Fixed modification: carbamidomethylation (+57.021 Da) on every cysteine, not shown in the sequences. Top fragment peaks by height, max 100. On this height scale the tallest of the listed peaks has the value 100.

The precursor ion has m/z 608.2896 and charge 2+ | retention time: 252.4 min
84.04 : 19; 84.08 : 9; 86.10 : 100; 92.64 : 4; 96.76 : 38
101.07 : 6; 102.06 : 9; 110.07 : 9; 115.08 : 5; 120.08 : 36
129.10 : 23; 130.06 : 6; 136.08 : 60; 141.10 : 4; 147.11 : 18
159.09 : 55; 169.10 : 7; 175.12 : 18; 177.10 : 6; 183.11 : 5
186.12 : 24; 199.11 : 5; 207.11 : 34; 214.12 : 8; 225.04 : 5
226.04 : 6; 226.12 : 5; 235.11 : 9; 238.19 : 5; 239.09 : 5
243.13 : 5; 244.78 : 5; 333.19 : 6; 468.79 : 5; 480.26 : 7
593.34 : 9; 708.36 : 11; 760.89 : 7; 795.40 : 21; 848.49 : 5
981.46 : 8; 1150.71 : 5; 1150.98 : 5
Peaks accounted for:
m/z 86.10: imm L/I
m/z 136.08: imm Y
m/z 159.09: imm W
m/z 120.08: imm F
m/z 207.11: a2
m/z 795.40: y7
m/z 175.12: y1
m/z 708.36: y6
m/z 593.34: y5
m/z 235.11: b2
m/z 480.26: y4
m/z 333.19: y3
ID: AYWSDIFTGR
Confidence: high, 90%
Calculated monoisotopic mass: 1214.5720 Da; Explained intensity: 57%; Order not shown by the fragments: A1-Y2, T8-G9

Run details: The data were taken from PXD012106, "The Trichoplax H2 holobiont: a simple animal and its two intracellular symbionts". In terms of species, the sample is from Trichoplax sp. H2. Experimental condition: material: whole animals. enzyme=trypsin. Peptides were fragmented with HCD and the spectra were recorded on Q Exactive.